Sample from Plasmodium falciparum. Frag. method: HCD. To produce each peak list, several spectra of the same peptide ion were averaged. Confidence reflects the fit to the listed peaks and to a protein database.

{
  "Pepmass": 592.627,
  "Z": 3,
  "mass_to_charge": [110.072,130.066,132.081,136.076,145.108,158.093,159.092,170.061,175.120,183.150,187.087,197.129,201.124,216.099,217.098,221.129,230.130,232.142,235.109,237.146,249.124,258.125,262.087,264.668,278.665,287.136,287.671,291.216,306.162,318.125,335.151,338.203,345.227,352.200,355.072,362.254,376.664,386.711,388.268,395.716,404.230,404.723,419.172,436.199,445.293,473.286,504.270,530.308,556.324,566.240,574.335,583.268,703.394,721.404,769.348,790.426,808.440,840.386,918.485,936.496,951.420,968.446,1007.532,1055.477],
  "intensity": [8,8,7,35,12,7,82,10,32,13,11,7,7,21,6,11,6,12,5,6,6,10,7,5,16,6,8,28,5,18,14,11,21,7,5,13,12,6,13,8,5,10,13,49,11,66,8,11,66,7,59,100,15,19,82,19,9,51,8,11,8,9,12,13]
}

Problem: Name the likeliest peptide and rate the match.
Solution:
  [iTRAQ4plex]-SLQTFSQAWFTC[Carbamidomethyl]R 99%

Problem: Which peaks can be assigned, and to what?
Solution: {"583.27": "y4", "159.09": "W immonium", "769.35": "y5", "556.32": "b4-H2O", "473.29": "b3", "574.34": "b4", "840.39": "y6", "436.20": "y3", "175.12": "y1", "345.23": "b2", "216.10": "SQ internal", "790.43": "b6-H2O", "721.40": "b5", "318.13": "y2-NH3", "703.39": "b5-H2O", "335.15": "y2", "419.17": "y3-NH3", "1055.48": "y8", "1007.53": "b8", "376.66": "y5-NH3++", "145.11": "cleaved tag", "232.14": "b1", "445.29": "a3", "221.13": "TF-CO internal", "936.50": "b7", "258.13": "AW internal", "808.44": "b6", "968.45": "y7", "951.42": "y7-NH3", "918.49": "b7-H2O", "158.09": "y1-NH3", "262.09": "TC[Carbamidomethyl] internal", "566.24": "y4-NH3", "230.13": "AW-CO internal", "217.10": "FS-H2O internal", "249.12": "TF internal", "287.14": "SQA internal", "235.11": "FS internal"}

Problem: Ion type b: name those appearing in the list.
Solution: b1, b2, b3, b4, b5, b6, b7 and b8.

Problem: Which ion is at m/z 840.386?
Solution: You are looking at y6 at m/z 840.386, which corresponds to the last 6 residues (AWFTCR), charge 1+.

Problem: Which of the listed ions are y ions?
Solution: y1, y2, y3, y4, y5, y6, y7 and y8.